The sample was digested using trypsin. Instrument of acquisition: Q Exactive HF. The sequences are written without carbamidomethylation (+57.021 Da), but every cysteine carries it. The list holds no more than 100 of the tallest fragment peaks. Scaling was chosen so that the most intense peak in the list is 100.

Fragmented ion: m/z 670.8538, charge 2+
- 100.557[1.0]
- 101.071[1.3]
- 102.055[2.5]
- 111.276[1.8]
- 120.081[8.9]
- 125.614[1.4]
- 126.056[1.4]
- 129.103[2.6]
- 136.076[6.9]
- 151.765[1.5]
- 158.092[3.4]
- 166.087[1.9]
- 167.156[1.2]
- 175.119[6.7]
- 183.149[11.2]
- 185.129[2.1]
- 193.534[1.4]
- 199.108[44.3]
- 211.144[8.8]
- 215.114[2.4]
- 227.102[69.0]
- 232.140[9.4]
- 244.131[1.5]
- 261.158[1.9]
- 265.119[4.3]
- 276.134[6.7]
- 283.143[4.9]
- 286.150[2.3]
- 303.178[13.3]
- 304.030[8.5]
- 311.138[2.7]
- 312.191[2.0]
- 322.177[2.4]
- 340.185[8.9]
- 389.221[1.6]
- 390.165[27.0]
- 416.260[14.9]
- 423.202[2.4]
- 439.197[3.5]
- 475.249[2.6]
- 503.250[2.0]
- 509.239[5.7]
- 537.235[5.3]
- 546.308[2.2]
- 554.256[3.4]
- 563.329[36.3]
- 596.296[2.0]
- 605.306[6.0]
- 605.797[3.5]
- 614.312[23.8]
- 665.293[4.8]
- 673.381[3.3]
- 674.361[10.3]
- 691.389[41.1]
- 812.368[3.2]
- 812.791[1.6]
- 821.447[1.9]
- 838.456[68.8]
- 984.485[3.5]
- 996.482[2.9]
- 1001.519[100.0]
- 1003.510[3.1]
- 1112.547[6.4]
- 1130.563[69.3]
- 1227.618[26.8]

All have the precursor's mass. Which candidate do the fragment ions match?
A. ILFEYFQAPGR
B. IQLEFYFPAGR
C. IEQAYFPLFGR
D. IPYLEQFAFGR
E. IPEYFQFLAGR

Option E, IPEYFQFLAGR. b and y ion matches: 4 for A, 5 for B, 4 for C, 6 for D and 14 for E.

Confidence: high
Peak annotations: 101.071: immonium Q | 102.055: immonium E | 120.081: immonium F | 136.076: immonium Y | 158.092: y1-NH3 | 175.119: y1 | 183.149: a2 | 185.129: int(LA) | 199.108: int(PE-CO) | 211.144: b2 | 215.114: y2-NH3 | 227.102: int(PE) | 232.140: y2 | 261.158: int(FL) | 276.134: int(FQ) | 283.143: int(YF-CO) | 286.150: y3-NH3 | 303.178: y3 | 311.138: int(YF) | 312.191: a3 | 322.177: b3-H2O | 340.185: b3 | 390.165: int(PEY) | 416.260: y4 | 423.202: int(FQF) | 439.197: int(YFQ) | 503.250: b4 | 537.235: int(PEYF) | 546.308: y5-NH3 | 563.329: y5 | 605.306: y10-H2O²⁺ | 605.797: y10-NH3²⁺ | 614.312: y10²⁺ | 665.293: int(PEYFQ) | 674.361: y6-NH3 | 691.389: y6 | 838.456: y7 | 984.485: y8-NH3 | 1001.519: y8 | 1112.547: y9-H2O | 1130.563: y9 | 1227.618: y10